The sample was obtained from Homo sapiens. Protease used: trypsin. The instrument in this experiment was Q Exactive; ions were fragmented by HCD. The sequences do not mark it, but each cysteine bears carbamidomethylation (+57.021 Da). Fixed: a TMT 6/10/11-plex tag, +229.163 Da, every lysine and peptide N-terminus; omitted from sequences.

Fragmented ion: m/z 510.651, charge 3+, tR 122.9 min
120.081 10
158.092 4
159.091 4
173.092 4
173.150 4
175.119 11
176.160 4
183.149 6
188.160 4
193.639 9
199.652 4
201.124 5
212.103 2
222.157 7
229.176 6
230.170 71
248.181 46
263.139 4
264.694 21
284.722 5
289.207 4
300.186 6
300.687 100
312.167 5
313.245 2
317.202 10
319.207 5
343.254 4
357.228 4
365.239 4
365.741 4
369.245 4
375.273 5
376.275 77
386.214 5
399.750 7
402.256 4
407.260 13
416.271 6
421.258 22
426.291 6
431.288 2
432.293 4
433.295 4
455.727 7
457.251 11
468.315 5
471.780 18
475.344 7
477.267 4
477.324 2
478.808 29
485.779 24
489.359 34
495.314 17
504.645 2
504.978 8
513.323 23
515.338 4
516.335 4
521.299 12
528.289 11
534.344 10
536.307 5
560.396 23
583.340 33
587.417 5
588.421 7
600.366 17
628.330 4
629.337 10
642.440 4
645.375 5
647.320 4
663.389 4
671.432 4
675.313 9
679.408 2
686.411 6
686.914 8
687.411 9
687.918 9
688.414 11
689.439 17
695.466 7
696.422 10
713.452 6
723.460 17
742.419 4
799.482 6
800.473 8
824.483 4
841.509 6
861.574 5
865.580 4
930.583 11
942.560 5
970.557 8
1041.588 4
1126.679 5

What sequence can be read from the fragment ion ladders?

Precursor (3+) at m/z 510.651: neutral mass 1528.931 Da.

The y-ion series, read from the C-terminus, with a start of 19.018 (water plus a proton):
y1 376.275: +357.257 = K(+229.16)
y2 489.359: +113.084 = L/I
y3 560.396: +71.037 = A
y4 689.439: +129.043 = E
y6 930.583: +241.144 = maybe L/I + Q; order not shown
Subtract the last y ion from the whole peptide (MH+): 599.36 = unidentified residues

b ions read from the N-terminal end; the starting point is a proton (1.007):
b? 600.366: +599.359 = unidentified residues
b? 713.452: +113.086 = L/I
b? 841.509: +128.057 = Q
b? 970.557: +129.048 = E
b? 1041.588: +71.031 = A
Difference between MH+ less water and the last b ion: 470.34 = maybe K(+229.16) + L/I; order not shown

Reading, N- to C-terminus: [599.359 Da]LQEALK (unresolved stretches are given as masses). L stands for leucine or isoleucine, which have the same mass.

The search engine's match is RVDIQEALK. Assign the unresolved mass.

- (tmt)-RVD: calculated 599.359, observed 599.359
Its calculated mass is 1528.934 Da, and the precursor gives 1528.931.

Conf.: 99%
Peak annotations: [(193.639, "b1++"), (230.170, "whole tag"), (300.687, "b3++"), (357.228, "b4++"), (376.275, "y1"), (421.258, "b5++"), (468.315, "b2-NH3"), (477.267, "b6-NH3++"), (485.779, "b6++"), (489.359, "y2"), (504.645, "precursor-H2O+++"), (504.978, "precursor-NH3+++"), (521.299, "b7++"), (560.396, "y3"), (583.340, "b3-NH3"), (600.366, "b3"), (671.432, "y4-H2O"), (689.439, "y4"), (696.422, "b4-NH3"), (713.452, "b4"), (799.482, "y5-H2O"), (800.473, "y5-NH3"), (824.483, "b5-NH3"), (841.509, "b5"), (930.583, "y6"), (942.560, "a6"), (970.557, "b6"), (1041.588, "b7")]